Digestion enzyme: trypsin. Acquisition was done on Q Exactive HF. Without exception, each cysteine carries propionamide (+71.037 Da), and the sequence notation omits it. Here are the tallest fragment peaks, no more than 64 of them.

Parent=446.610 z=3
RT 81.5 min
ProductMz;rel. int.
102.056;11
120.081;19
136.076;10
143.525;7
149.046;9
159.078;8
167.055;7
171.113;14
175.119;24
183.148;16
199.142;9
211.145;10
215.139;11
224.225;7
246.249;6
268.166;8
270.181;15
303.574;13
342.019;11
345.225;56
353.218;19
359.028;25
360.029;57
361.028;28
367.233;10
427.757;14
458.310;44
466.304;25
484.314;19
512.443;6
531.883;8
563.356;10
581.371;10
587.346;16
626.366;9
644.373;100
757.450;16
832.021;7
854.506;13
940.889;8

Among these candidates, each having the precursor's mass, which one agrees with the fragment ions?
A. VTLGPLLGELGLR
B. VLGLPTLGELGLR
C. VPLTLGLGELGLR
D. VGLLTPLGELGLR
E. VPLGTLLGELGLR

It is D, VGLLTPLGELGLR.

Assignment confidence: 99%
Fragment ions: y(1) = 175.119, y(3) = 345.225, y(4) = 458.310, y(5) = 587.346, y(6) = 644.373, y(7) = 757.450, y(8) = 854.506, y(8) 2+ = 427.757, b(3) = 270.181, b(5) = 484.314, b(6) = 581.371, y(6)-H2O = 626.366, b(5)-H2O = 466.304, b(6)-H2O = 563.356, int GL = 171.113, int PL-CO = 183.148, int PL = 211.145, int LT = 215.139, int PLG = 268.166, imm. E = 102.056